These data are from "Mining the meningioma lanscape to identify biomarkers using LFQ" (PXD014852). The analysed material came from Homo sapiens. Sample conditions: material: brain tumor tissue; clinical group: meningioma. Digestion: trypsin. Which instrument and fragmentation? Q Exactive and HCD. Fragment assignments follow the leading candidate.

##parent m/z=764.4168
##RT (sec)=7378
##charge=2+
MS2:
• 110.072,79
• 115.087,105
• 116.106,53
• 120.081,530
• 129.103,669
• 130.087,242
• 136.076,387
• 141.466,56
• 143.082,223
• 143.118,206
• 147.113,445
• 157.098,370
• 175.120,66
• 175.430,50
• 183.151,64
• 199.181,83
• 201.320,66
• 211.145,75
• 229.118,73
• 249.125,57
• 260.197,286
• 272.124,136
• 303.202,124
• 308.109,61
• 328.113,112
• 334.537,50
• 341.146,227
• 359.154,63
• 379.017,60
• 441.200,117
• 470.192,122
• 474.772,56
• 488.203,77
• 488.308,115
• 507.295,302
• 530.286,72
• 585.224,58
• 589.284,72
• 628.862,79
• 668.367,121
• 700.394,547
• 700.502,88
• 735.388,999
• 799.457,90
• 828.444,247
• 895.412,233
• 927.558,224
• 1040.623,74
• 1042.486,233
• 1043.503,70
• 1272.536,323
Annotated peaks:
147.113: y1
260.197: y2
488.308: y4
700.394: y6
799.457: y7
927.558: y8
1040.623: y9
628.862: y11++
143.082: b1
272.124: b2
359.154: b3
488.203: b4
828.444: b7
129.103: y1-H2O
130.087: y1-NH3
341.146: b3-H2O
470.192: b4-H2O
115.087: a1
441.200: PDVE internal
Candidate peptides:
- (+43.01)-VESEIKVPDVELK [90%]
Modified residues: carbamylation on the N-terminus | Elemental formula: C67H114N16O24 | Monoisotopic mass: 1526.8192 Da | Precursor error: -0.1 ppm | Share of listed intensity explained: 44% | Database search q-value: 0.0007 | Protein: Neuroblast differentiation-associated protein AHNAK (AHNAK, Q09666) | Location: 843-855 | Protein's organism: Homo sapiens | Neutral mass: 1526.819 Da | Residues whose order the peaks leave open: P8-D9, V10-E11